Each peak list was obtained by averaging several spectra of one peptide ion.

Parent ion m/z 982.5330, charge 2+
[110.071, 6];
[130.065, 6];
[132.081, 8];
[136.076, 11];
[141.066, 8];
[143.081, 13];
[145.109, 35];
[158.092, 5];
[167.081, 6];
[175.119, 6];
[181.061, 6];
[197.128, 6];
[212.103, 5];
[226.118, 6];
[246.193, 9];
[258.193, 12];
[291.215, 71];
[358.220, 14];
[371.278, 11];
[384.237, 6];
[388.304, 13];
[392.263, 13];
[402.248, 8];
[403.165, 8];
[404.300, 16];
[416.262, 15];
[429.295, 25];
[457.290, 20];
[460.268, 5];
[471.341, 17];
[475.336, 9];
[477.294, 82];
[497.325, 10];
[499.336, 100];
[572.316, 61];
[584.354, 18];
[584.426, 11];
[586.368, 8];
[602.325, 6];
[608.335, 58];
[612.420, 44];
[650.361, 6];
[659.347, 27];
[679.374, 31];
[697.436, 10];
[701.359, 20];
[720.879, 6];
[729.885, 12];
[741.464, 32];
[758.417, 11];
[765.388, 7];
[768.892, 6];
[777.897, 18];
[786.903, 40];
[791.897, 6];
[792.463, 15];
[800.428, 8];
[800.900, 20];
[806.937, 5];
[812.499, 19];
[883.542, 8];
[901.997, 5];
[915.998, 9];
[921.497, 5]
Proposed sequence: (+144.10)-IIQLEAAC(+57.02)ELAMWK(+144.10)
Estimated probability: 0.99
PTMs: an iTRAQ 4-plex tag on the N-terminus, carbamidomethylation on C8 and an iTRAQ 4-plex tag on K14; Molecular formula: C83[13C]6H146N20[15N]2O23S2
Peak assignments: y1 at 291.215 | y2 at 477.294 | y3 at 608.335 | y4 at 679.374 | y5 at 792.463 | y6 at 921.497 | b1 at 258.193 | b2 at 371.278 | b3 at 499.336 | b4 at 612.420 | b5 at 741.464 | b6 at 812.499 | b7 at 883.542 | y2-NH3 at 460.268 | a3 at 471.341 | a4 at 584.426 | AA internal at 143.081 | C(+57.02)EL internal at 403.165 | whole tag at 145.109

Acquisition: The analysed material came from Plasmodium falciparum. Fragmentation was done with HCD.